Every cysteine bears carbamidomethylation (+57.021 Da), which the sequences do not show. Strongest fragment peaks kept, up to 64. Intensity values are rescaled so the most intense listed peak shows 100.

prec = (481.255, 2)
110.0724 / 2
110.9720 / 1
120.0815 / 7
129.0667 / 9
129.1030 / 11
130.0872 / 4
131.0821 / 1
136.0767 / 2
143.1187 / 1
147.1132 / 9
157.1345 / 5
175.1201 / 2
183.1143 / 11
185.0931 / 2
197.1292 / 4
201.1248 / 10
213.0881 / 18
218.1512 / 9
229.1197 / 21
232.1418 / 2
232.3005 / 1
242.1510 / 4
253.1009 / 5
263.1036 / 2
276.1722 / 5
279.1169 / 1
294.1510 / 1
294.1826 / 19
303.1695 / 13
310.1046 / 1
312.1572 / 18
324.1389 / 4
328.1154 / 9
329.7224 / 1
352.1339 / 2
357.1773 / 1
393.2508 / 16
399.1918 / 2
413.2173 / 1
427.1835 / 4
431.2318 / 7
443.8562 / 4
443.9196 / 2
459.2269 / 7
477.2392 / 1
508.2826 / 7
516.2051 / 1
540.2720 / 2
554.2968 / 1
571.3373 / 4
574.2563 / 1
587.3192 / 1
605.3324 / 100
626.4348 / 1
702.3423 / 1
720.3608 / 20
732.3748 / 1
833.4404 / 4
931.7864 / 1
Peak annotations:
imm F	120.08
b2+	129.07
y1-H2O+	129.10
y1-NH3+	130.09
y1+	147.11
internal DP-CO	185.09
internal ID-CO	201.12
internal DP	213.09
internal ID	229.12
b3+	242.15
y2-H2O+	276.17
y2+	294.18
y5++	303.17
internal PDV	312.16
internal DPD	328.12
b4+	357.18
y3+	393.25
internal DPDV	427.18
internal PDVF	459.23
y4+	508.28
y5-H2O+	587.32
y5+	605.33
y6-H2O+	702.34
y6+	720.36
y7+	833.44
Proposed peptides:
1. GAIDPDVFK [99%]
Mods: none
Protein match: Mitotic-spindle organizing protein 2B (MZT2B, Q6NZ67)
Residues: 49-57
Neutral mass: 960.495 Da

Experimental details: The sample analysed here came from Homo sapiens. Fragment ions were generated by HCD.